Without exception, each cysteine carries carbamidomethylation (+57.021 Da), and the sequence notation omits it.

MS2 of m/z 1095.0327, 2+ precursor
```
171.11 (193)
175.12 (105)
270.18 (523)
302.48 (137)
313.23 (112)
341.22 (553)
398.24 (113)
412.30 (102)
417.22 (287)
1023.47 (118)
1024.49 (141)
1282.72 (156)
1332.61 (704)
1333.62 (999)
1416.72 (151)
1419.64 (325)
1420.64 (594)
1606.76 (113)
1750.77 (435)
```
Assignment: AVVAVGSWSPPDSQLYDNAGR
Confidence: 0.90
Could also be: nothing close
Mods: none
Bonds covered: 8 of 20
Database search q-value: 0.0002
Measured neutral mass: 2188.051 Da
Order taken from the database: A1-V2, V5-W8, P10-D12, S13-D17, N18-G20
Peak assignments: b2+ (171.11); y1+ (175.12); b3+ (270.18); b4+ (341.22); y4+ (417.22); y9+ (1023.47); y12+ (1332.61); y12+ isotope (1333.62); y13+ (1419.64)

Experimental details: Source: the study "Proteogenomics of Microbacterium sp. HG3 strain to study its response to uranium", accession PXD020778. The sample was obtained from Microbacterium sp. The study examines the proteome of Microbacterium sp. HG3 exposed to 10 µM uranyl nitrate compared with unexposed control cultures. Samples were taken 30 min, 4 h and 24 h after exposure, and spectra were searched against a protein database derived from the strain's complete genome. Experimental condition: strain: HG3. Digested with trypsin. Acquisition instrument: Q Exactive HF.